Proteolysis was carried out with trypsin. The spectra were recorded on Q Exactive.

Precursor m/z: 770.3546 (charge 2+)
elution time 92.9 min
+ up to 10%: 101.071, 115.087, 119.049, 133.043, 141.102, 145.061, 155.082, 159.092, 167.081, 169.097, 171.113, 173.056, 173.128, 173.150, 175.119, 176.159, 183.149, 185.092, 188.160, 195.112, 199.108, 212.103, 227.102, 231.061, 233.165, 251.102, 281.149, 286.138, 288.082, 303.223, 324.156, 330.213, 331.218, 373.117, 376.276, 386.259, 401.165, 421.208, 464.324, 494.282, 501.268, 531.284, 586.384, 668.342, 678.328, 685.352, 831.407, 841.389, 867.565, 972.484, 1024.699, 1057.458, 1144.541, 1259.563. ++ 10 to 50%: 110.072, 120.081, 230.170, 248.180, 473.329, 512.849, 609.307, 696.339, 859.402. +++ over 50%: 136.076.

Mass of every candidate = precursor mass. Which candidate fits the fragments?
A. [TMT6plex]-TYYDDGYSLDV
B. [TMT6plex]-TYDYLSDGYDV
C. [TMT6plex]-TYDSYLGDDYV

C

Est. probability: 99%
Peak identities: 136.08 is immonium Y | 230.17 is whole tag | 281.15 is y2 | 286.14 is internal LGD | 288.08 is internal GDD | 303.22 is a1 | 331.22 is b1 | 401.17 is internal LGDD | 421.21 is internal SYLG | 494.28 is b2 | 609.31 is b3 | 668.34 is a4 | 678.33 is b4-H2O | 696.34 is b4 | 831.41 is a5 | 841.39 is b5-H2O | 859.40 is b5 | 972.48 is b6 | 1144.54 is b8 | 1259.56 is b9